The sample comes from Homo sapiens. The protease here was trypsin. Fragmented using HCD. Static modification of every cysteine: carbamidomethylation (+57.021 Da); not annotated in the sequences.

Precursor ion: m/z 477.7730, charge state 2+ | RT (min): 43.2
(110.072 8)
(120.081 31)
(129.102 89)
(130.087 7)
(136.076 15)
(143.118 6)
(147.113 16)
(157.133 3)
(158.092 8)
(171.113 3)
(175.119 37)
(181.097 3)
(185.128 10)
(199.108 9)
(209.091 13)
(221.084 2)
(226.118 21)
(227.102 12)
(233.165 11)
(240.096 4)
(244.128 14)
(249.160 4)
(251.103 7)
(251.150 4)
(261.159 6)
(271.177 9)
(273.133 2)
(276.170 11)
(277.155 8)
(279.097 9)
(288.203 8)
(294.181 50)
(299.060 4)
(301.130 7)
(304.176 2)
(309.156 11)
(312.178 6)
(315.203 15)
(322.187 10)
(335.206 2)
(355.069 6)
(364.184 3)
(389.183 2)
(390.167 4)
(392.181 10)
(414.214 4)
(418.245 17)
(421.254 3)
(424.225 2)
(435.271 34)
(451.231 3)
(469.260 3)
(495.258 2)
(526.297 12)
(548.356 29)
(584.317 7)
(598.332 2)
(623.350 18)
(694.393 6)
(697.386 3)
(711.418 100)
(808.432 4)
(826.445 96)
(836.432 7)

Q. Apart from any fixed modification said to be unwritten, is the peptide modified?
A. Yes. The peptide carries the following: deamidation on N2.

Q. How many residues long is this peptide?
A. 7 amino acid residues.

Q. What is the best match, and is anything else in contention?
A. KN(+0.98)YIFLR
Confidence: 99%

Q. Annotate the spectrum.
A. y5 (711.418), y6 (826.445), y1 (175.119), y3 (435.271), immonium F (120.081), y4 (548.356), b2-H2O (226.118), y3-NH3 (418.245), immonium Y (136.076), b2 (244.128), b2-NH3 (227.102), IF-CO internal (233.165), N(+0.98)YI internal (392.181), y2-NH3 (271.177), N(+0.98)Y internal (279.097), y1-NH3 (158.092), y2 (288.203), YI internal (277.155), N(+0.98)Y-CO internal (251.103), IF internal (261.159), y5-NH3 (694.393), b3-NH3 (390.167), YI-CO internal (249.160), precursor-NH3^2 (469.260), YIF internal (424.225), b3-H2O (389.183)

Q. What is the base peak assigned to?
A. Peak at m/z 711.418, assigned y5: the last 5 residues (YIFLR), charge 1+.

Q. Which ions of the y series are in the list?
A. y1, y2, y3, y4, y5 and y6.